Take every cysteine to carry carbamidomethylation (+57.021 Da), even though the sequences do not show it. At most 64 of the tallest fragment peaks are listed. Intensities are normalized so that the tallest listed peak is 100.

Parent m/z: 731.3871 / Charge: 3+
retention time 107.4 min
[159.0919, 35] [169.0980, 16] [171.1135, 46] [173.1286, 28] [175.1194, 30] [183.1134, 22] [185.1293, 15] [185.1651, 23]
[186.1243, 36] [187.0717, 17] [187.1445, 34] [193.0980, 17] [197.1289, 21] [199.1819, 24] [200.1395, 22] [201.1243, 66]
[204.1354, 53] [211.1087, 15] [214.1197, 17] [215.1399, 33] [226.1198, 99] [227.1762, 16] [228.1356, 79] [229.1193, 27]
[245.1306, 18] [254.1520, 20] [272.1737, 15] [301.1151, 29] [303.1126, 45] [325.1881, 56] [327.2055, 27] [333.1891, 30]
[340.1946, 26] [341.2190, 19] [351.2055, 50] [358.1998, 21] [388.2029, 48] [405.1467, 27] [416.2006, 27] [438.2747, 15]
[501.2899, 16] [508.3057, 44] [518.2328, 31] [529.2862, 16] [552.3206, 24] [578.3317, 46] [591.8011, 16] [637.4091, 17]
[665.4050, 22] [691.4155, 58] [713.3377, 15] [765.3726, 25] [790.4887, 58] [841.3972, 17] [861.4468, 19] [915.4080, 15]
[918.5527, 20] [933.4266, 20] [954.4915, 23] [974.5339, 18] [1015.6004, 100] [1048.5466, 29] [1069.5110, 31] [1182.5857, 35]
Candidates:
  GGMGIITGMDIMPQVLNLFGK (confidence 0.99)
Precursor mass error: +8.7 ppm | Intensity explained: 43% | Bonds covered: 11 of 20 | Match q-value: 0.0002 | Species: Kuenenia stuttgartiensis | Residues whose order the peaks leave open: G1-G4, T7-D10, I11-M12, N17-L18, G20-K21
Peak annotations: {"y2": 204.1354, "y3": 351.2055, "y5": 578.3317, "y6": 691.4155, "y7": 790.4887, "y8": 918.5527, "y9": 1015.6004, "y9++": 508.3057, "b4": 303.1126, "b5": 416.2006, "b6": 529.2862, "b10": 933.4266, "y2-H2O": 186.1243, "b10-H2O": 915.4080, "a5": 388.2029, "a6": 501.2899, "PQV internal": 325.1881, "VLN internal": 327.2055, "QVL internal": 341.2190, "TGMD internal": 405.1467, "PQVL internal": 438.2747, "PQVLN internal": 552.3206, "PQVLNL internal": 665.4050}

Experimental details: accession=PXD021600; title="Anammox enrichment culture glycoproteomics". Species in the dataset: Candidatus Kuenenia stuttgartensis and Candidatus Brocadia sapporoensis. The study characterises the surface-layer protein glycosylation of anammox bacteria, mainly Ca. Kuenenia stuttgartiensis, using a new untargeted glycoproteomics approach that bins glycan masses from high-resolution shotgun proteomics data. Enrichment culture biomass and a gel-isolated putative surface-layer protein of Ca. Brocadia sapporoensis were analysed. Recorded for this sample: material: enrichment culture biomass. Protease used: trypsin. Which instrument and fragmentation? Q Exactive and HCD.